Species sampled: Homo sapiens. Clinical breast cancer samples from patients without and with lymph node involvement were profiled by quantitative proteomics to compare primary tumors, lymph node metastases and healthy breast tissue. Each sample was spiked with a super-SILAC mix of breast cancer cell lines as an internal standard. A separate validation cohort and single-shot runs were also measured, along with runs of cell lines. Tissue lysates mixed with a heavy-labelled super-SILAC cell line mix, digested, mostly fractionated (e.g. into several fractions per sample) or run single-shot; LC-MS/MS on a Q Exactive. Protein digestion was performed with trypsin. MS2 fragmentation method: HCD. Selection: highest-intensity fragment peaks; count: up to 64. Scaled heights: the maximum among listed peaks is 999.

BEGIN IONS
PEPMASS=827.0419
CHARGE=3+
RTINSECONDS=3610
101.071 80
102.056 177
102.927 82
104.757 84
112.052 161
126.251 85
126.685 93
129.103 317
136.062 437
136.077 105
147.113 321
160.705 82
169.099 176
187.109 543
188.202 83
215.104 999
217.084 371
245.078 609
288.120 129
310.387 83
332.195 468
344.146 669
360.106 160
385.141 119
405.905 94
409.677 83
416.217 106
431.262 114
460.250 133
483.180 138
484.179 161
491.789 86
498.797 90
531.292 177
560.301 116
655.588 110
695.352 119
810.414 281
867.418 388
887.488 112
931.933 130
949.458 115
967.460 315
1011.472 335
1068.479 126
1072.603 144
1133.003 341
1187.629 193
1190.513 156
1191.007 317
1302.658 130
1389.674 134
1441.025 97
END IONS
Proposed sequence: VDEDSAEDTQSN(+0.98)DGKEVVEVGQK [very strong, 99%]
Modified residues: deamidation on N12; Formula: C99H159N27O47; Intensity explained: 68%; Bonds covered: 15 of 22; Protein's organism: Homo sapiens; Observed mass: 2478.104 Da; Stretches of unproven order: D4-S5, D8-Q10, G14-K15, E16-V18, G21-Q22
Assignments:
215.104 b2
344.146 b3
245.078 int DE
187.109 a2
332.195 y3
867.418 y16^2+
217.084 int DT
1133.003 y21^2+
147.113 y1
129.103 y1-H2O
1191.007 y22^2+ isotope
967.460 y18^2+
1187.629 y11
102.056 immonium E
360.106 int DED
1190.513 y22^2+
1072.603 y10
1389.674 y13
1302.658 y12
931.933 y17^2+
288.120 int SAE
1068.479 y20^2+
695.352 y13^2+
560.301 y5
431.262 y4
887.488 y8
101.071 immonium Q